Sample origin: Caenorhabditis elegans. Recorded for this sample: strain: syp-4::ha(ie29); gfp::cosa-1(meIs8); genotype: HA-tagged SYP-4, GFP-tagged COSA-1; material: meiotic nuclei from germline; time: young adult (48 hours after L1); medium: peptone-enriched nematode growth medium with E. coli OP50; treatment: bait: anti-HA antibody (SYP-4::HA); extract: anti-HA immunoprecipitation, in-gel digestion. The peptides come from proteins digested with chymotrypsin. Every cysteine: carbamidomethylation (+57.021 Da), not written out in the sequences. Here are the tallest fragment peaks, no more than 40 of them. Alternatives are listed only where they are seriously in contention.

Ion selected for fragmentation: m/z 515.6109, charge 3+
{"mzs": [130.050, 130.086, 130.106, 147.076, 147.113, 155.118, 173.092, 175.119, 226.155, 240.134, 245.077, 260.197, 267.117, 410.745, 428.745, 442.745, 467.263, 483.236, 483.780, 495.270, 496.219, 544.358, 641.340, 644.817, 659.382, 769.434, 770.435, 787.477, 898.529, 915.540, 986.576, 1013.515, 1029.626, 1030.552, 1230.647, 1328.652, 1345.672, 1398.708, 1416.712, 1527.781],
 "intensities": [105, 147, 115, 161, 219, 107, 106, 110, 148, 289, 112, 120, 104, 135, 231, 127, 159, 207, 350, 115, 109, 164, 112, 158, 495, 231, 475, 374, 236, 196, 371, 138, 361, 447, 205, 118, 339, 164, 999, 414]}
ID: KADDEAQKDRIGAK - probable, 90%
PTMs: none | Molecular formula: C63H109N21O24 | Calculated mass: 1543.7954 Da | Precursor error: +10.0 ppm | Explained intensity: 42% | Cleavages seen: 9 of 13 | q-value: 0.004 | Organism: Caenorhabditis elegans | Neutral mass: 1543.811 Da | Stretches of unproven order: D4-E5, R10-A13
Fragment matches: 147.11 [y1 +K]; 544.36 [y5]; 659.38 [y6 +D]; 787.48 [y7 +K]; 915.54 [y8 +Q]; 986.58 [y9 +A]; 1230.65 [y11 +DE]; 1345.67 [y12 +D]; 1416.71 [y13 +A]; 1398.71 [b13]; 130.09 [y1-NH3]; 1328.65 [y12-NH3]; 245.08 [internal DE]